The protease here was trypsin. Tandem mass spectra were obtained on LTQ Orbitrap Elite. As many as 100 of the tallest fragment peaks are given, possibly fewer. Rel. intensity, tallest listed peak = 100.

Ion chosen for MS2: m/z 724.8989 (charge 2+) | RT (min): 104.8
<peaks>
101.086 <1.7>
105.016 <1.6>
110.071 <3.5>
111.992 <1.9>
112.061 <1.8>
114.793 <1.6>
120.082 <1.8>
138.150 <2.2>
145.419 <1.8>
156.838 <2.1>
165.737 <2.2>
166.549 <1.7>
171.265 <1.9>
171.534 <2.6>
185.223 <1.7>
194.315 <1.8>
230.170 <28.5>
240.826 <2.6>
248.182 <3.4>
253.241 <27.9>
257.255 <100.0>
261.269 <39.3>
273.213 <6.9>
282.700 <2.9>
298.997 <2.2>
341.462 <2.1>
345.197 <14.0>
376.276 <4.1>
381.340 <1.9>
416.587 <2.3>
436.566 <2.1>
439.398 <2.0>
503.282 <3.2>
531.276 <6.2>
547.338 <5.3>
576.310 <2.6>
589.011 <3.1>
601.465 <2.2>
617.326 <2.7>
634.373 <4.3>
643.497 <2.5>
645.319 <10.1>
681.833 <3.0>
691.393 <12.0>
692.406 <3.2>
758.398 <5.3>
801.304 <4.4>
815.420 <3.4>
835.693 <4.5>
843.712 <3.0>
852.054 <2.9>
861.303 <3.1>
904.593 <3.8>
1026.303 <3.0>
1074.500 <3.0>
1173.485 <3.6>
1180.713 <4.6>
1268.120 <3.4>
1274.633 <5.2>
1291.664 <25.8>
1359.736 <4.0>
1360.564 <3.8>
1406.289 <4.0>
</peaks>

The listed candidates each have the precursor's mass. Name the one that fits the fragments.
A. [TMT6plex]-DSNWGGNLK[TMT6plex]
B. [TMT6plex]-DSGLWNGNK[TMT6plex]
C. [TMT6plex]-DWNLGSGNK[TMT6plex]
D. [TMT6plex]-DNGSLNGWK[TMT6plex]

Chosen: C ([TMT6plex]-DWNLGSGNK[TMT6plex]).

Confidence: 99%
Peak annotations: 230.17 intact tag; 345.20 b1; 691.39 y5; 645.32 b3; 531.28 b2; 547.34 y3; 758.40 b4; 634.37 y4; 376.28 y1; 815.42 b5; 503.28 a2; 617.33 a3